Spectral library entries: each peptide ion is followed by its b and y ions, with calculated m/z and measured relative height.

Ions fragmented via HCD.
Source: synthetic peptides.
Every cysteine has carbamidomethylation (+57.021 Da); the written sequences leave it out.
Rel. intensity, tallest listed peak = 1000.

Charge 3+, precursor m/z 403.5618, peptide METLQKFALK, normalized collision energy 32
147.113: 1000 y1
260.197: 351 y2
261.090: 231 b2
331.234: 331 y3
362.138: 57 b3
424.274: 92 y7²⁺
474.797: 187 y8²⁺
478.302: 617 y4
606.397: 431 y5
734.456: 398 y6
847.540: 154 y7

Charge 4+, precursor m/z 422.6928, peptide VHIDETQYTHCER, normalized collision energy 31
175.119: 322 y1
233.126: 23 b4²⁺
237.135: 946 b2
301.129: 1000 y4²⁺
304.162: 156 y2
348.172: 117 b6²⁺
350.219: 354 b3
351.653: 623 y5²⁺
433.185: 759 y6²⁺
464.192: 946 y3
465.246: 623 b4
497.214: 89 y7²⁺
547.738: 41 y8²⁺
594.288: 438 b5
601.251: 743 y4
695.336: 38 b6
702.299: 623 y5
823.394: 25 b7
865.362: 203 y6

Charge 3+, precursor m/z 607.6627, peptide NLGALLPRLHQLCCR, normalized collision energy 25
175.119: 17 y1
228.134: 152 b2
285.156: 53 b3
356.193: 39 b4
469.277: 18 b5
620.314: 152 y9²⁺
676.856: 133 y10²⁺
733.398: 234 y11²⁺
736.323: 9 y5
768.916: 120 y12²⁺
797.427: 1000 y13²⁺
853.969: 12 y14²⁺

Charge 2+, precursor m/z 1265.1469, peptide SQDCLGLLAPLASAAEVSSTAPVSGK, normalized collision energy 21
487.287: 284 y5
774.345: 164 b7
833.436: 176 y9
887.429: 329 b8
932.505: 78 y10
958.466: 653 b9
1100.088: 70 y23²⁺
1157.602: 64 y24²⁺
1168.603: 79 b11
1239.640: 100 b12
1290.654: 175 y14
1361.691: 100 y15
1571.828: 1000 y17
1642.865: 429 y18
1696.857: 123 b17
1755.949: 209 y19

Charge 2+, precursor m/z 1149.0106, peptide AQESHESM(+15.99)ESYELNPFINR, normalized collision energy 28
175.119: 90 y1
289.162: 306 y2
402.246: 86 y3
553.237: 143 b5
646.367: 1000 y5
682.279: 541 b6
760.410: 414 y6
873.494: 404 y7
916.346: 125 b8
941.425: 145 y15²⁺
984.941: 403 y16²⁺
1002.537: 113 y8
1049.463: 331 y17²⁺
1252.632: 276 y10
1424.527: 110 b12
1651.654: 139 b14

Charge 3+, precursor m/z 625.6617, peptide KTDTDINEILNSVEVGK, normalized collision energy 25
147.113: 145 y1
173.092: 56 b3²⁺
204.134: 201 y2
303.203: 122 y3
366.698: 44 y7²⁺
423.240: 40 y8²⁺
432.245: 134 y4
459.214: 506 b8²⁺
515.756: 189 b9²⁺
531.314: 161 y5
561.251: 141 b5
618.346: 333 y6
672.836: 74 b12²⁺
674.336: 246 b6
732.389: 946 y7
786.891: 79 b14²⁺
788.378: 248 b7
823.418: 149 y15²⁺
845.473: 1000 y8
917.421: 970 b8
1030.505: 483 b9

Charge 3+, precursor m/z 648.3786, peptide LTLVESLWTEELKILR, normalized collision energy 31
175.119: 112 y1
215.139: 487 b2
265.195: 28 y4²⁺
288.203: 93 y2
328.223: 51 b3
401.287: 82 y3
427.292: 31 b4
501.303: 56 y8²⁺
529.382: 62 y4
594.343: 301 y9²⁺
642.466: 34 y5
650.885: 154 y10²⁺
694.401: 433 y11²⁺
758.922: 1000 y12²⁺
771.509: 87 y6
808.456: 714 y13²⁺
864.998: 566 y14²⁺
900.551: 156 y7
915.522: 250 y15²⁺
1001.599: 306 y8
1187.678: 259 y9
1387.794: 62 y11
1516.837: 49 y12

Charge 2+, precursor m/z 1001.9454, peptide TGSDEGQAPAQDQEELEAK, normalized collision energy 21
147.113: 34 y1
159.076: 3 b2
218.150: 113 y2
347.193: 92 y3
361.135: 30 b4
460.277: 61 y4
490.178: 93 b5
547.199: 32 b6
589.319: 43 y5
629.302: 18 y11²⁺
664.820: 11 y12²⁺
675.258: 198 b7
718.362: 20 y6
728.849: 8 y13²⁺
746.295: 645 b8
757.360: 29 y14²⁺
821.881: 85 y15²⁺
843.348: 17 b9
846.420: 61 y7
879.395: 40 y16²⁺
914.385: 55 b10
922.911: 46 y17²⁺
951.422: 12 y18²⁺
961.447: 96 y8
1042.444: 54 b11
1089.506: 55 y9
1157.471: 34 b12
1160.543: 30 y10
1257.596: 1000 y11
1285.529: 13 b13
1328.633: 304 y12
1414.572: 17 b14
1456.691: 27 y13
1513.713: 81 y14
1543.614: 25 b15
1642.755: 9 y15
1656.698: 35 b16
1785.741: 41 b17
1856.778: 14 b18

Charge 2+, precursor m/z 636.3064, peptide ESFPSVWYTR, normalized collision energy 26
175.119: 34 y1
217.082: 95 b2
276.167: 53 y2
364.150: 22 b3
439.230: 130 y3
454.735: 719 y7²⁺
528.269: 276 y8²⁺
625.309: 357 y4
724.378: 134 y5
811.410: 212 y6
908.462: 1000 y7
1055.531: 68 y8